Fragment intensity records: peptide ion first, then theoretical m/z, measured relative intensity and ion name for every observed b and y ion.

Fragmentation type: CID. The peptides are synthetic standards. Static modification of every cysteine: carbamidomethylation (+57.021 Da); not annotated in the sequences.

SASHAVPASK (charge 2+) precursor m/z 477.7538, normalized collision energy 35
147.113=32 (y1)
159.076=32 (b2)
234.145=95 (y2)
246.108=32 (b3)
251.155=21 (y5++)
277.140=21 (b6++)
286.674=21 (y6++)
305.182=42 (y3)
325.666=63 (b7++)
355.203=748 (y7++)
361.185=53 (b8++)
383.167=189 (b4)
398.719=1000 (y8++)
402.235=653 (y4)
404.701=21 (b9++)
434.238=147 (y9++)
454.204=284 (b5)
501.303=305 (y5)
553.273=484 (b6)
572.340=495 (y6)
650.326=11 (b7)
709.399=137 (y7)
721.363=95 (b8)
796.431=95 (y8)
808.395=84 (b9)

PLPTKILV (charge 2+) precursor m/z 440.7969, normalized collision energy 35
211.144=330 (b2)
335.729=180 (y6++)
382.257=40 (b7++)
392.271=10 (y7++)
650.424=10 (b6)
670.450=1000 (y6)
763.508=20 (b7)

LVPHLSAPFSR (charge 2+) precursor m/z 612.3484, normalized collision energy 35
457.746=20 (y8++)
506.272=1000 (y4)
555.806=10 (y10++)
560.355=30 (b5)
577.309=20 (y5)
664.341=60 (y6)
777.425=60 (y7)
1011.537=30 (y9)

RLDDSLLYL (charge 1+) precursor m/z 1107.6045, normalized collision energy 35
385.219=300 (b3)
500.246=1000 (b4)
587.278=50 (b5)
700.362=60 (b6)
813.446=190 (b7)
976.510=440 (b8)

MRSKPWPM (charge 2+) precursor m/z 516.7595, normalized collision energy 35
247.111=720 (y2)
288.149=20 (b2)
300.668=10 (b5++)
375.181=10 (b3)
393.708=130 (b6++)
433.190=50 (y3)
442.234=320 (b7++)
451.239=200 (y7++)
503.276=170 (b4)
530.243=30 (y4)
600.329=80 (b5)
745.370=30 (y6)
786.408=1000 (b6)
883.461=20 (b7)
901.471=20 (y7)

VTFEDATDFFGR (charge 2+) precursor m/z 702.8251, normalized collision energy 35
201.123=10 (b2)
232.140=140 (y2)
348.192=20 (b3)
379.209=270 (y3)
477.234=130 (b4)
526.277=300 (y4)
529.233=20 (y9++)
592.261=190 (b5)
602.767=1000 (y10++)
641.304=430 (y5)
653.291=150 (y11++)
663.298=190 (b6)
742.352=540 (y6)
764.346=70 (b7)
813.389=360 (y7)
879.373=170 (b8)
928.416=660 (y8)
1026.442=130 (b9)
1057.458=330 (y9)
1173.510=160 (b10)
1204.527=410 (y10)
1230.531=40 (b11)
1305.575=20 (y11)

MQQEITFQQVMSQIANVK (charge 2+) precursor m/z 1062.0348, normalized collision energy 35
360.224=210 (y3)
388.165=80 (b3)
431.261=390 (y4)
517.208=160 (b4)
544.345=240 (y5)
630.292=260 (b5)
672.404=170 (y6)
696.869=60 (y12++)
731.339=150 (b6)
747.393=150 (y13++)
759.436=780 (y7)
803.935=40 (y14++)
868.456=10 (y15++)
878.408=200 (b7)
890.476=840 (y8)
932.485=290 (y16++)
989.545=940 (y9)
996.515=70 (y17++)
1006.466=290 (b8)
1117.603=570 (y10)
1134.525=170 (b9)
1233.593=480 (b10)
1245.662=710 (y11)
1364.634=420 (b11)
1392.730=490 (y12)
1451.666=130 (b12)
1493.778=1000 (y13)
1579.724=170 (b13)
1606.862=180 (y14)
1692.808=310 (b14)
1735.905=90 (y15)
1763.845=210 (b15)
1863.963=20 (y16)
1877.888=120 (b16)
1976.957=90 (b17)

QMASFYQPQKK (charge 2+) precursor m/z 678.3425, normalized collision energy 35
500.319=1000 (y4)
513.274=428 (y8++)
548.793=286 (y9++)
614.313=286 (y10++)
628.378=143 (y5)
791.441=571 (y6)
856.366=143 (b7)
938.509=286 (y7)
1025.542=428 (y8)
1096.579=428 (y9)

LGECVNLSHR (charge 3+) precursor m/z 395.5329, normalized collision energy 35
171.113=60 (b2)
175.119=30 (y1)
200.109=10 (y3++)
256.651=30 (y4++)
300.155=10 (b3)
312.178=40 (y2)
313.672=30 (y5++)
363.206=20 (y6++)
399.210=20 (y3)
443.222=110 (y7++)
460.186=20 (b4)
507.743=290 (y8++)
512.294=50 (y4)
536.254=1000 (y9++)
559.254=20 (b5)
626.337=30 (y5)
673.297=50 (b6)

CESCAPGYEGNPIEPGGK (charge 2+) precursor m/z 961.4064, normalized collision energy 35
358.208=480 (y4)
377.113=30 (b3)
487.251=110 (y5)
499.251=30 (y10++)
537.143=30 (b4)
608.180=180 (b5)
609.293=10 (y12++)
657.820=40 (y13++)
693.338=10 (y14++)
697.388=320 (y7)
762.255=30 (b7)
773.354=20 (y15++)
811.431=30 (y8)
816.870=50 (y16++)
868.452=270 (y9)
925.318=110 (b8)
997.495=140 (y10)
1054.360=130 (b9)
1111.382=20 (b10)
1160.558=40 (y11)
1217.580=40 (y12)
1225.425=280 (b11)
1314.632=1000 (y13)
1385.670=120 (y14)
1435.562=130 (b13)
1545.700=40 (y15)
1564.604=800 (b14)
1632.732=30 (y16)
1718.678=10 (b16)

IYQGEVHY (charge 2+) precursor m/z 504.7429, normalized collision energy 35
182.081=70 (y1)
277.155=360 (b2)
319.140=60 (y2)
366.669=130 (y6++)
405.213=250 (b3)
414.206=190 (b7++)
418.208=90 (y3)
448.201=140 (y7++)
462.235=20 (b4)
547.251=40 (y4)
591.277=30 (b5)
604.273=690 (y5)
690.346=20 (b6)
732.331=1000 (y6)
827.405=120 (b7)
895.394=130 (y7)

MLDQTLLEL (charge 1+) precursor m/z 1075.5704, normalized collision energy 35
360.159=30 (b3)
487.313=20 (y4)
488.217=40 (b4)
588.360=40 (y5)
589.265=70 (b5)
702.349=300 (b6)
716.419=30 (y6)
815.433=530 (b7)
831.446=170 (y7)
944.530=1000 (y8)

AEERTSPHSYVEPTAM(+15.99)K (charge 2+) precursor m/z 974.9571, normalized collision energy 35
294.148=10 (y2)
365.185=30 (y3)
486.231=30 (b4)
563.286=250 (y5)
587.278=30 (b5)
629.297=40 (b11++)
674.310=170 (b6)
681.822=20 (y12++)
692.328=100 (y6)
693.818=70 (b12++)
742.344=20 (b13++)
771.363=30 (b7)
791.397=50 (y7)
792.868=40 (b14++)
810.396=110 (y14++)
828.387=100 (b15++)
874.917=460 (y15++)
901.904=190 (b16++)
908.422=170 (b8)
939.439=30 (y16++)
954.460=80 (y8)
995.454=80 (b9)
1041.492=80 (y9)
1158.517=130 (b10)
1257.586=350 (b11)
1275.604=70 (y11)
1362.636=30 (y12)
1386.628=1000 (b12)
1463.683=10 (y13)
1483.681=20 (b13)
1584.729=20 (b14)
1655.766=110 (b15)